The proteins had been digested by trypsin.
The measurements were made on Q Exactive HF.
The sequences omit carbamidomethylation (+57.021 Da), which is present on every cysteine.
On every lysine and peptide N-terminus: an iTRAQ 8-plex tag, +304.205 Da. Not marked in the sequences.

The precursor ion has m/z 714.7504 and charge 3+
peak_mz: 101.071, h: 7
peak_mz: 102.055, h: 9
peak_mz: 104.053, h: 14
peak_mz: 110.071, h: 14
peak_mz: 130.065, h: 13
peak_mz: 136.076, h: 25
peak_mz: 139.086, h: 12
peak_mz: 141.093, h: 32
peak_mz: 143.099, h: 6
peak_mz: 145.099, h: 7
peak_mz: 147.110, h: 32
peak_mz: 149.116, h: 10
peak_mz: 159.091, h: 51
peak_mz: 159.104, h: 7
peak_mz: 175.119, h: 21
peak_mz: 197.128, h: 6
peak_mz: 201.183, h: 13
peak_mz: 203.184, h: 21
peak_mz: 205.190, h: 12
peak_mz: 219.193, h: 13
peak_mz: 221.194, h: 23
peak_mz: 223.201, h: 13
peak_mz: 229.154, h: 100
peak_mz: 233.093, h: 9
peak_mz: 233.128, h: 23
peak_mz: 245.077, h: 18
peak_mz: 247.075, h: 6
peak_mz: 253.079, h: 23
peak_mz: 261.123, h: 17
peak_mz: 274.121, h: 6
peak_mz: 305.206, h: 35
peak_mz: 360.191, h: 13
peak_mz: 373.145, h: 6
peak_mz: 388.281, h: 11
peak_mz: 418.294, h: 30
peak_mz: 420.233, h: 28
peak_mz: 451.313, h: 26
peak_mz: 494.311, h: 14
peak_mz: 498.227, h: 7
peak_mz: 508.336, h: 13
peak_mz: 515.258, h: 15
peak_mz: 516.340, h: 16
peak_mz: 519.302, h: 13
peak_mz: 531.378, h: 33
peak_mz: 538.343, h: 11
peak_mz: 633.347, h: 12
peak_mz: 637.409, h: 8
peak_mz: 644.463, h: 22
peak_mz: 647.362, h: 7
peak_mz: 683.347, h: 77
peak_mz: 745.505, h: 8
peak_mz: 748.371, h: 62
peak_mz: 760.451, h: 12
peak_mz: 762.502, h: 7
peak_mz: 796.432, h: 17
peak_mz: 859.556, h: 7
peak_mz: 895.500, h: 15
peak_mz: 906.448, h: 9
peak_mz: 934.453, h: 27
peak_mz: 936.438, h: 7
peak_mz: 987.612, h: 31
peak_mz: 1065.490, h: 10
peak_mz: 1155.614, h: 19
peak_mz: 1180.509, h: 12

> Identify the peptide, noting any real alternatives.
LILTNQPYVLPAPQDR 90%

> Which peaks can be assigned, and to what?
m/z 175.119: y1
m/z 515.258: y4
m/z 683.347: y6
m/z 796.432: y7
m/z 895.500: y8
m/z 1155.614: y10
m/z 418.294: b1
m/z 531.378: b2
m/z 644.463: b3
m/z 745.505: b4
m/z 859.556: b5
m/z 987.612: b6
m/z 498.227: y4-NH3
m/z 360.191: int. PYV
m/z 101.071: immonium Q
m/z 136.076: immonium Y

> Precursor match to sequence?
Theory gives m/z 714.7457; the error is then +6.6 ppm.

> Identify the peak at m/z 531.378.
mz=531.378; ion=b2; description=the first 2 residues (LI), charge 1+